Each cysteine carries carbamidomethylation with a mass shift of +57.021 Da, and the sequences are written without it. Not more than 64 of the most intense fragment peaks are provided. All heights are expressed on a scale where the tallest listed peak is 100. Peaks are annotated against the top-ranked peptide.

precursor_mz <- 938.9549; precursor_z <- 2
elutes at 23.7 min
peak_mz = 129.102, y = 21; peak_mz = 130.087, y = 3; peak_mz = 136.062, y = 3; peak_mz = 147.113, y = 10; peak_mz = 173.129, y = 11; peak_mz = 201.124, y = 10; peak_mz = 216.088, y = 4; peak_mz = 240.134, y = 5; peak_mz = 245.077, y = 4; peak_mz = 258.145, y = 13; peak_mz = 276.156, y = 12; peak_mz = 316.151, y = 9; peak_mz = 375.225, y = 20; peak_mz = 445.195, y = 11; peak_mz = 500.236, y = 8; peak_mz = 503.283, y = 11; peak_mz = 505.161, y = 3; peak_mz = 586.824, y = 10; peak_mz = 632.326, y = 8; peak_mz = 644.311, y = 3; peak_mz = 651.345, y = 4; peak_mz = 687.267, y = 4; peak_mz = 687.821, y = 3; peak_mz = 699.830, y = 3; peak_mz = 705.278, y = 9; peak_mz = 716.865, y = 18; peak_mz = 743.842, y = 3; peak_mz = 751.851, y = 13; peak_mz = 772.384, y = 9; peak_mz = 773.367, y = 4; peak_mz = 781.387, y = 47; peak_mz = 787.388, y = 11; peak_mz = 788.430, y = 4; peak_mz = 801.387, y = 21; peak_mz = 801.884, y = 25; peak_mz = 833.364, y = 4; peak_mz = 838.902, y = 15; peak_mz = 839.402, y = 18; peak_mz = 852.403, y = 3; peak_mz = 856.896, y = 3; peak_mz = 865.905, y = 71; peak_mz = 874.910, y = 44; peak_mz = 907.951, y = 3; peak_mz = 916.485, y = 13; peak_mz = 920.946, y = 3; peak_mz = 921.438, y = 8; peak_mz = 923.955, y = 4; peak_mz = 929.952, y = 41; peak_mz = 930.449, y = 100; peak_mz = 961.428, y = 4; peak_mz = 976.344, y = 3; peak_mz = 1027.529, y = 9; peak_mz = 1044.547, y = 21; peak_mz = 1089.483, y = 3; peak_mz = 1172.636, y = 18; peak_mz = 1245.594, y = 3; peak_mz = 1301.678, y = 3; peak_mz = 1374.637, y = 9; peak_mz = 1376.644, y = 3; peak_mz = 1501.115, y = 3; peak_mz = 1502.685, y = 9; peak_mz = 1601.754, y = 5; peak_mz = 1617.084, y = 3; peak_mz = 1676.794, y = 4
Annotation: 147.113 -> y1; 276.156 -> y2; 375.225 -> y3; 503.283 -> y4; 632.326 -> y5; 788.430 -> y6; 916.485 -> y7; 1044.547 -> y8; 1172.636 -> y9; 586.824 -> y9²⁺; 1301.678 -> y10; 651.345 -> y10²⁺; 716.865 -> y11²⁺; 781.387 -> y12²⁺; 1676.794 -> y13; 838.902 -> y13²⁺; 201.124 -> b2; 316.151 -> b3; 445.195 -> b4; 705.278 -> b6; 961.428 -> b8; 1089.483 -> b9; 1245.594 -> b10; 1374.637 -> b11; 687.821 -> b11²⁺; 1502.685 -> b12; 751.851 -> b12²⁺; 1601.754 -> b13; 801.387 -> b13²⁺; 865.905 -> b14²⁺; 129.102 -> y1-H2O; 130.087 -> y1-NH3; 258.145 -> y2-H2O; 772.384 -> y12-H2O²⁺; 687.267 -> b6-H2O; 856.896 -> b14-H2O²⁺; 173.129 -> a2; 929.952 -> precursor-H2O²⁺; 930.449 -> precursor-NH3²⁺; 245.077 -> int(DE); 505.161 -> int(DEME); 801.884 -> b13²⁺ M+1; 839.402 -> y13²⁺ M+1
Ranked matches:
1. SLDEMEKQQREQVEK (confidence 0.99)
Theoretical neutral mass: 1875.8996 Da; Error: -2.3 ppm; Intensity explained: 83%; Protein: Splicing factor, proline- and glutamine-rich (SFPQ, P23246); Residues the ladder does not order: S1-L2

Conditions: Derived from Homo sapiens. Peptides were produced with trypsin as the protease. The technique used to fragment the peptides was HCD.